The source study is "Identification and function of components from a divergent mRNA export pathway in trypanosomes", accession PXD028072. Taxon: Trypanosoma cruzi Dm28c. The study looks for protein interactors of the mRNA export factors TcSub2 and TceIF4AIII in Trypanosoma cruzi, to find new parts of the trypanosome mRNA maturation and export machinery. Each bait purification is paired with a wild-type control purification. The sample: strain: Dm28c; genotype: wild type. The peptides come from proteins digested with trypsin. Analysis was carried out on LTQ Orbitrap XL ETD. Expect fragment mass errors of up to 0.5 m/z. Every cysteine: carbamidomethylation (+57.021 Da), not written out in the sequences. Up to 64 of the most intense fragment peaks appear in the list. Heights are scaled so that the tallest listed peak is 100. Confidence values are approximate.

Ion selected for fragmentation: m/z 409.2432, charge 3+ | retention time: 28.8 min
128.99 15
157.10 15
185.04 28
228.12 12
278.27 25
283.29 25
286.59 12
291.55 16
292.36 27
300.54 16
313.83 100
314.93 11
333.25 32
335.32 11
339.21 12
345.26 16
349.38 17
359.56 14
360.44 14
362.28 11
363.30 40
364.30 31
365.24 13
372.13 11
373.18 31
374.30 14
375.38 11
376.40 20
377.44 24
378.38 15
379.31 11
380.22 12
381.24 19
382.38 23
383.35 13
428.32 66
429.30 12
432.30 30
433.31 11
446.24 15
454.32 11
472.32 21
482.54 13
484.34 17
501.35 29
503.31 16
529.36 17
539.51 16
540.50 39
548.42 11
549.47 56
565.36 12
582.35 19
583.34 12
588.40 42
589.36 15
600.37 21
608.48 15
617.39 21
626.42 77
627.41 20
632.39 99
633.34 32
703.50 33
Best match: KDEKVPTPALK (0.99)
PTMs: none
Calculated mass: 1224.7078 Da
Backbone bonds with an ion: 7 of 10
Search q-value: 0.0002
Organism: Trypanosoma cruzi
Precursor neutral mass: 1224.708 Da
Order not shown by the fragments: D2-E3, P8-L10
Peak labels: 313.83 y6 2+, 349.38 b6 2+, 363.30 y7 2+, 373.18 b3, 428.32 y4, 429.30 y4 isotope, 501.35 b4, 529.36 y5, 540.50 b10 2+, 549.47 y10 2+, 600.37 b5, 626.42 y6, 627.41 y6 isotope